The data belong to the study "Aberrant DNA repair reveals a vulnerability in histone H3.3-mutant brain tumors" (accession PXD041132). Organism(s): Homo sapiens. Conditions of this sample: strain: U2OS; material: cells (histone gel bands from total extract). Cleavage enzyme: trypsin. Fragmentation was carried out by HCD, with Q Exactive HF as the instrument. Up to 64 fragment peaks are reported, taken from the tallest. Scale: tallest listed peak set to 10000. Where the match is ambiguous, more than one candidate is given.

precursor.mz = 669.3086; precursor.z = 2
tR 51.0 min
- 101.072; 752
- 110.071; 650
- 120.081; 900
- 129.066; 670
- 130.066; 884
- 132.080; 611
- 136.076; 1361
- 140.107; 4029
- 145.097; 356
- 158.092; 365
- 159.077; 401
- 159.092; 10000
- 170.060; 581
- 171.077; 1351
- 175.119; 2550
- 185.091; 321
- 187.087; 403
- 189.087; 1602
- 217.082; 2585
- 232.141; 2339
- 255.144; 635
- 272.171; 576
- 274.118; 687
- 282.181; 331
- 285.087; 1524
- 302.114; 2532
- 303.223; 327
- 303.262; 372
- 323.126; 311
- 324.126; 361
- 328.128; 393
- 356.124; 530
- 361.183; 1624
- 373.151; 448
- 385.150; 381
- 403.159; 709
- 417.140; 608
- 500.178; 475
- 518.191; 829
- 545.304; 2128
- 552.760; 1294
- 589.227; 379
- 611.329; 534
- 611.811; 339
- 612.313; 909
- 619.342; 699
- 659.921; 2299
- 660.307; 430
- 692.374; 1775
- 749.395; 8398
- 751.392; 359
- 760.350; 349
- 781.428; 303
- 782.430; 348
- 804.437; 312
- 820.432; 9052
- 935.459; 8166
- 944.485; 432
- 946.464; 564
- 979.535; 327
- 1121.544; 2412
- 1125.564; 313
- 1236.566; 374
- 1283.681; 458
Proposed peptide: TDWDAGFK(prop)EGR [probable]
Formula: C59H84N16O20
Precursor error: -1.6 ppm
Source protein: Nuclear cap-binding protein subunit 2 (NCBP2, P52298)
Residues: 113-123
Order taken from the database: none
Matched peaks: 175.12 -> y1, 232.14 -> y2, 361.18 -> y3, 545.30 -> y4, 692.37 -> y5, 749.40 -> y6, 820.43 -> y7, 935.46 -> y8, 1121.54 -> y9, 1236.57 -> y10, 217.08 -> b2, 403.16 -> b3, 518.19 -> b4, 589.23 -> b5, 158.09 -> y1-NH3, 552.76 -> y9-NH3²⁺, 385.15 -> b3-H2O, 500.18 -> b4-H2O, 189.09 -> a2, 660.31 -> p-H2O²⁺, 101.07 -> int AG-CO, 129.07 -> int AG, 274.12 -> int DW-CO, 302.11 -> int DW, 373.15 -> int WDA, 417.14 -> int DWD, 120.08 -> immonium F, 159.09 -> immonium W